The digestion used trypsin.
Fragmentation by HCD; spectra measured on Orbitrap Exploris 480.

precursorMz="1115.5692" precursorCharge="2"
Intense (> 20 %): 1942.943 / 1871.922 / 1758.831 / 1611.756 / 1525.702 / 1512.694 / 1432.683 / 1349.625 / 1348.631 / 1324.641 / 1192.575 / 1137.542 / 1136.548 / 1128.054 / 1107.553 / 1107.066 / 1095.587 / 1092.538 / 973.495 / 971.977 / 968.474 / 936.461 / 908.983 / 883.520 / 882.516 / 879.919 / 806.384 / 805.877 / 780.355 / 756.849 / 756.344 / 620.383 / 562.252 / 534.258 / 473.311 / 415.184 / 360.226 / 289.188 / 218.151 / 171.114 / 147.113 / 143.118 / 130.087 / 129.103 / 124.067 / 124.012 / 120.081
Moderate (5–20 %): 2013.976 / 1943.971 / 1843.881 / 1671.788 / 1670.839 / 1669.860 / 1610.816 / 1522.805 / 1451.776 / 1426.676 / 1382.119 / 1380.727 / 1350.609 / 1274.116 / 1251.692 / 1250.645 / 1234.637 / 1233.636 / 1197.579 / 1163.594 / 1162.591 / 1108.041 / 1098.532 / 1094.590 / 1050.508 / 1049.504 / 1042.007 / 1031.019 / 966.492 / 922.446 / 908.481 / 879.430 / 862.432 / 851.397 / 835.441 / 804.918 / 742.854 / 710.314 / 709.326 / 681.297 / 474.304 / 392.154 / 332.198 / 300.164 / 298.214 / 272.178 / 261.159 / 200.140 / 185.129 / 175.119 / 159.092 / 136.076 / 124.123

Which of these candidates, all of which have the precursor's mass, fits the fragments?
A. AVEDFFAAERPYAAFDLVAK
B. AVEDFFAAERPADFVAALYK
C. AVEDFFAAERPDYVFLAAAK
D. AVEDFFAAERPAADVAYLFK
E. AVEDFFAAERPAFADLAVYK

Option C.

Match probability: 0.99
Peak assignments:
120.081  Imm-F
129.103  y1-H2O
130.087  y1-NH3
136.076  Imm-Y
143.118  a2
147.113  y1
171.114  b2
200.140  y2-H2O
218.151  y2
289.188  y3
332.198  int. FLA
360.226  y4
415.184  b4
473.311  y5
534.258  a5
562.252  b5
620.383  y6
709.326  b6
756.344  b13++
780.355  b7
805.877  b14++
851.397  b8
882.516  y8
883.520  y8 13C
908.481  y16++
1094.590  y10
1095.587  y10 13C
1107.066  precursor-NH3++
1136.548  b10
1137.542  b10 13C
1348.631  b12